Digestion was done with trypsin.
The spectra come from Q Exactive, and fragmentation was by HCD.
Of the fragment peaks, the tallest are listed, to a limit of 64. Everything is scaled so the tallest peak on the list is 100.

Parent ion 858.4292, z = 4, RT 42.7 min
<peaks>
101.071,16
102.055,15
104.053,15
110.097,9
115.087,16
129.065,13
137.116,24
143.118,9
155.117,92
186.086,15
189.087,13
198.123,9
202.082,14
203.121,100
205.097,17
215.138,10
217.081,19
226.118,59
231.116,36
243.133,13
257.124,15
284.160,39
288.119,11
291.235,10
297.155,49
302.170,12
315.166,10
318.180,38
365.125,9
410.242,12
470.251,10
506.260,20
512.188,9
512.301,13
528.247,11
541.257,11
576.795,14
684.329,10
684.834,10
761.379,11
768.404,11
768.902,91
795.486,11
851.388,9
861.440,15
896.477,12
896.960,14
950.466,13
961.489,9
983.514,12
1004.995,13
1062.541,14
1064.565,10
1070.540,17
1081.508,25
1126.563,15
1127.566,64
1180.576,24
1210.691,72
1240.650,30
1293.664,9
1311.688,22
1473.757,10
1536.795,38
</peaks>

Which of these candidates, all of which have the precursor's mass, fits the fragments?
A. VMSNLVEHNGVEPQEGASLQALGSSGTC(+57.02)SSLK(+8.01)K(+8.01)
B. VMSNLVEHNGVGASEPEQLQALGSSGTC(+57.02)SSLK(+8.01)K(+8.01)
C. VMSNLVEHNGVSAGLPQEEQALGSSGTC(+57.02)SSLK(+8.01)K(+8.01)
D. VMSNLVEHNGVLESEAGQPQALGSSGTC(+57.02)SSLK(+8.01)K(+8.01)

D = VMSNLVEHNGVLESEAGQPQALGSSGTC(+57.02)SSLK(+8.01)K(+8.01). Matching b and y ions: 11 for A, 11 for B, 11 for C and 18 for D.

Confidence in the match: very strong, 99%
Explained peaks:
mz,ion
291.235,y2
896.477,y8
983.514,y9
1070.540,y10
1127.566,y11
1240.650,y12
1311.688,y13
1536.795,y15
768.902,y15(2+)
861.440,y17(2+)
896.960,y18(2+)
961.489,y19(2+)
1004.995,y20(2+)
231.116,b2
1081.508,b10
541.257,b10(2+)
1180.576,b11
1293.664,b12
137.116,y1-18
528.247,b5-17
203.121,a2
129.065,int AG
186.086,int GQ
189.087,int ES-28
198.123,int QP-28
202.082,int SN
215.138,int LE-28
217.081,int ES
226.118,int QP
243.133,int LE
257.124,int AGQ
288.119,int SEA
297.155,int PQA
315.166,int SNL
410.242,int PQAL
101.071,imm(Q)
102.055,imm(E)
104.053,imm(M)